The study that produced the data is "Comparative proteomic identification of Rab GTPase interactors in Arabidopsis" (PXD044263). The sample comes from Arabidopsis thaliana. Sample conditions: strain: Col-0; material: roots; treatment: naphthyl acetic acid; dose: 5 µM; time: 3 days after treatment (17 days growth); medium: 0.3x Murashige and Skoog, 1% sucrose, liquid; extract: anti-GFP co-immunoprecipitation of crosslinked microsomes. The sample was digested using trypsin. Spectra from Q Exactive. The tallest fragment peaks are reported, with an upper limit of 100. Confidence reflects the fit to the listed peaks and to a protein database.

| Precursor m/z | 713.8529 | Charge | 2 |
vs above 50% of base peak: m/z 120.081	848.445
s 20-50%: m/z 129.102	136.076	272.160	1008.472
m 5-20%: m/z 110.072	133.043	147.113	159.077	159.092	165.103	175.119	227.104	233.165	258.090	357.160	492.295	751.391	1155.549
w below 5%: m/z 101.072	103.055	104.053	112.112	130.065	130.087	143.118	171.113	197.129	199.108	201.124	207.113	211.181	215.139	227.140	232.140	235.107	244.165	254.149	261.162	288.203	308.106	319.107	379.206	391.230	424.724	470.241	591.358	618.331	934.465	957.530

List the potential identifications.
TGLFC(+57.02)PC(+57.02)VLFGR - 0.99

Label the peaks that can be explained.
120.081: immonium F
133.043: immonium C(cam)
143.118: internal-GL-28
159.077: b2
171.113: internal-GL
175.119: y1
232.140: y2
244.165: a3
254.149: b3-18
258.090: internal-C(+57.02)P
272.160: b3
308.106: internal-FC(+57.02)
357.160: internal-PC(+57.02)V
379.206: y3
424.724: y7^2
470.241: internal-PC(+57.02)VL
492.295: y4
591.358: y5
751.391: y6
848.445: y7
1008.472: y8
1155.549: y9